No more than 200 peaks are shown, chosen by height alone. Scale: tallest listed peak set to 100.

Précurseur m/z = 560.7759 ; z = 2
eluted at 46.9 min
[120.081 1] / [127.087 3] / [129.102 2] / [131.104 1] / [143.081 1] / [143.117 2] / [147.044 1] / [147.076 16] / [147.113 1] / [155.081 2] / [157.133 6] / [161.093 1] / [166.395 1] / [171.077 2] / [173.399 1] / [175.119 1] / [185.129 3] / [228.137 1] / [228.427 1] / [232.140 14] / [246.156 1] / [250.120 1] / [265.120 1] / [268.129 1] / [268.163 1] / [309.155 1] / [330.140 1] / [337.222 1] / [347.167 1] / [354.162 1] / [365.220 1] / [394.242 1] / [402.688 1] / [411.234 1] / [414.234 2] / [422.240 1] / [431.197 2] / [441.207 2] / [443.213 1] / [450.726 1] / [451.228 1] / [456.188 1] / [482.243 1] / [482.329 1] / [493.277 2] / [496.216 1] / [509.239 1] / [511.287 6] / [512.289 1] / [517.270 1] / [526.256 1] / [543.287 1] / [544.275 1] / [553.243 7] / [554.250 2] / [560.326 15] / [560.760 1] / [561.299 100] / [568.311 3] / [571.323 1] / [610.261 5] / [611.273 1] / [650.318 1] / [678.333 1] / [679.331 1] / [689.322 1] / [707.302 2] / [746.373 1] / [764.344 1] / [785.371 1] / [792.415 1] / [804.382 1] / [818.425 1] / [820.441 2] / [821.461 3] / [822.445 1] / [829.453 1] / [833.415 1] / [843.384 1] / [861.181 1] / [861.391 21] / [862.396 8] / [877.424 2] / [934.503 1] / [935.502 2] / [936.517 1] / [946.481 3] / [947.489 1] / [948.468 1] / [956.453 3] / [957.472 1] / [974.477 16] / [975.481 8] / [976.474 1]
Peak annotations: 861.391: b10 | 974.477: b11 | 147.076: y2 | 862.396: b10 iso1 | 975.481: b11 iso1 | 553.243: b6 | 511.287: y6 | 157.133: int. LA-CO | 610.261: b7 | 127.087: a2 | 185.129: int. LA | 568.311: y7 | 946.481: a11 | 155.081: b2 | 554.250: b6 iso1 | 171.077: int. P[+15.9949]G | 414.234: y5 | 268.129: b3 | 947.489: a11 iso1 | 143.081: int. P[+15.9949]G-CO | 309.155: int. GPPG | 512.289: y6 iso1 | 843.384: b10-H2O | 456.188: int. P[+15.9949]GPMG | 365.220: int. PPGL | 268.163: int. PGL | 250.120: b3-H2O
Candidate sequences:
1. GPP[+15.9949]GPMGPPGLAG [90%]
Mods: oxidation on P3; Elemental formula: C49H77N13O15S; Calculated mass: 1119.5383 Da; Precursor mass error: -0.9 ppm; Intensity explained: 38%; Protein match: Collagen alpha-1(I) chain (Col1a1, P02454); Neutral mass: 1119.537 Da; Cleavage: one end was not made by the enzyme; Order not fixed by the main ion series: G1-P2, G4-M6, P9-G10, A12-G13

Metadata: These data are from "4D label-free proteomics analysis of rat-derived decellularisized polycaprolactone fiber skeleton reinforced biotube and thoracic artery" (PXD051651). Source organism: Rattus norvegicus. The sample: material: decellularized polycaprolactone fiber reinforced biotube. Digestion was done with trypsin. Tandem mass spectra were obtained on Orbitrap Fusion by means of HCD fragmentation.